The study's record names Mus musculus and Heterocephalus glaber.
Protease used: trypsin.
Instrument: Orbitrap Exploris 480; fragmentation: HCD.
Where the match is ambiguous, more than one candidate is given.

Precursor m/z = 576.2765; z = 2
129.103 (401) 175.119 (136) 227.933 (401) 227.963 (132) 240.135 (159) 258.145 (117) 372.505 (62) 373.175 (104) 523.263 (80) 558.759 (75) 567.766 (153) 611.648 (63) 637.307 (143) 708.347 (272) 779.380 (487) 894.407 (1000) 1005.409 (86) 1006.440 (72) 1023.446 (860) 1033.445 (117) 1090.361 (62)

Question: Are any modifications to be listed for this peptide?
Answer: No, nothing to report.

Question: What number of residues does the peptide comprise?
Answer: Its length is 10 residues.

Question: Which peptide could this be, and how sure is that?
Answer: KEDAANNYAR
ID confidence: 99%

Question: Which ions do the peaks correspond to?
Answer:
ion	m/z
y8	894.407
y9	1023.446
y7	779.380
y6	708.347
b2-18	240.135
p-17^2	567.766
y5	637.307
y1	175.119
b2	258.145
b3	373.175
y4	523.263

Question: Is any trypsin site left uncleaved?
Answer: 1 altogether: after K1.

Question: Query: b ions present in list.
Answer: b2 and b3.

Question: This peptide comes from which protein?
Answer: Tubulin alpha-1A chain (Tuba1a, P68369, Mus musculus), residues 96 to 105 (not unique: other genes encoding it, 28).